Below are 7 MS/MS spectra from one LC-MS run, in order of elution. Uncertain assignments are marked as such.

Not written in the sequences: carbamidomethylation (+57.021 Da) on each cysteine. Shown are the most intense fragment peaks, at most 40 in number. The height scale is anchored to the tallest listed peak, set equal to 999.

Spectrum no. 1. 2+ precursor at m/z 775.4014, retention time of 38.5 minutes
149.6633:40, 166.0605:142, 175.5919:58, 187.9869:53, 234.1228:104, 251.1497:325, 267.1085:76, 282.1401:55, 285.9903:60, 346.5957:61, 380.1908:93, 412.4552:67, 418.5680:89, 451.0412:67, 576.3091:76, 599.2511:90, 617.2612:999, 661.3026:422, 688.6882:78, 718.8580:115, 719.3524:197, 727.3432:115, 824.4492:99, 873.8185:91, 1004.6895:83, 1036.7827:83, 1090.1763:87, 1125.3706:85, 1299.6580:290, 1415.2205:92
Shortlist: {"IHETLSNDLHDKK": "75%"}
Annotation: 251.1497: b_2, 380.1908: b_3, 576.3091: b_5-H2O, 718.8580: y_12++, 1299.6580: y_11

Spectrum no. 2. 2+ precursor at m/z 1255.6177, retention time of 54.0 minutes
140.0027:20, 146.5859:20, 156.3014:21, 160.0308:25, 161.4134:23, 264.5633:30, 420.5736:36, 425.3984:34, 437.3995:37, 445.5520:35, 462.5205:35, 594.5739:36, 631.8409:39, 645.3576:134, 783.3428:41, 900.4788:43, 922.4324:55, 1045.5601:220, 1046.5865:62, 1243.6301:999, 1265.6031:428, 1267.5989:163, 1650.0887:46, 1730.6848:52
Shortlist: unassigned

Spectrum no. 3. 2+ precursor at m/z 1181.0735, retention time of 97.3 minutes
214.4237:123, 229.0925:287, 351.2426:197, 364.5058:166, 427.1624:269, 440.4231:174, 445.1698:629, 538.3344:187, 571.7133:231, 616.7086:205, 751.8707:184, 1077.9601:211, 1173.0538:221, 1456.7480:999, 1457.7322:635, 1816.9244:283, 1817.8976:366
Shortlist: none found

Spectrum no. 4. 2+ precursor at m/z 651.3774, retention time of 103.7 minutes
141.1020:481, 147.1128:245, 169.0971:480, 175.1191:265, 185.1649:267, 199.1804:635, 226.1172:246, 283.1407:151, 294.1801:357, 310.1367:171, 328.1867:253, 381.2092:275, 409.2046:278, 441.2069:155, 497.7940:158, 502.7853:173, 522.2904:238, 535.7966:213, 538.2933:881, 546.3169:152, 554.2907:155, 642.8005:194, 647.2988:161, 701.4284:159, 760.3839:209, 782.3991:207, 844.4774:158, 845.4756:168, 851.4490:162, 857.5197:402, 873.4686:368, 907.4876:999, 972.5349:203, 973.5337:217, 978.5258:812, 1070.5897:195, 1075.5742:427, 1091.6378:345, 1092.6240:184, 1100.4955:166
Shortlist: unknown

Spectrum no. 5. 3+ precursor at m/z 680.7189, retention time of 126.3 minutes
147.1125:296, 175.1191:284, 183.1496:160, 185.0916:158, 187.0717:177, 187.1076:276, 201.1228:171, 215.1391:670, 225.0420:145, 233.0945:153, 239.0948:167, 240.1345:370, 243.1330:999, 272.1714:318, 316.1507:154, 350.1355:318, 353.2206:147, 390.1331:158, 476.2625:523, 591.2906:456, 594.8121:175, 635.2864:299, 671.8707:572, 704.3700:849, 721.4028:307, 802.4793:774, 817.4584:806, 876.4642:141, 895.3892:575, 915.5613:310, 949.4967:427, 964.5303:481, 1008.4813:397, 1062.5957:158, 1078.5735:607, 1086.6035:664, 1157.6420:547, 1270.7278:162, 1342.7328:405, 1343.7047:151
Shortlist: {"IEVSVELIAPIAMEKELR": "90%"}
Annotation: 175.1191: y_1, 215.1391: a_2, 243.1330: b_2, 316.1507: int EVS, 353.2206: int APIA, 876.4642: y_7, 1086.6035: y_9, 1157.6420: y_10, 1270.7278: y_11

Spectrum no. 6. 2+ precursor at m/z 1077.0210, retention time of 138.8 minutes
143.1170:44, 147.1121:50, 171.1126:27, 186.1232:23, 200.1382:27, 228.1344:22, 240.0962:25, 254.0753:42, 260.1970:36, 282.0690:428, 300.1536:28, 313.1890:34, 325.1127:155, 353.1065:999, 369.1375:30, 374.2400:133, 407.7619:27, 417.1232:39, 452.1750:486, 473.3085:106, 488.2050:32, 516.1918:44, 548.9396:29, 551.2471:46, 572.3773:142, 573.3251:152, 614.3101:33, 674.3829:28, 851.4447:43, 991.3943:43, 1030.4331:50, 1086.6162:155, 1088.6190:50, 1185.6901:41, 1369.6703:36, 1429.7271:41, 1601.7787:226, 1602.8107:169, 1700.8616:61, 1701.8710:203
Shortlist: no reliable match

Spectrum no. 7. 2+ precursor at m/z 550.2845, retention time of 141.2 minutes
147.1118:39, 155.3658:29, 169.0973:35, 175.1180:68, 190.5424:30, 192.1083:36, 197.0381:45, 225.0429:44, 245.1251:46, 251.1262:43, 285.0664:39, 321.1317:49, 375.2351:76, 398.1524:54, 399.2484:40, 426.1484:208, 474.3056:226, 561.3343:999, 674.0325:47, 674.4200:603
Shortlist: no peptide assigned

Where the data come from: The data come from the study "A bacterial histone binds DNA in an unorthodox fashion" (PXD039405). Conditions of this sample: organism: Bdellovibrio bacteriovorus; material: cells; extract: whole cell extract; method: Q Exactive, HCD, 120 min gradient. The sample was digested using trypsin. Precursors were fragmented using HCD.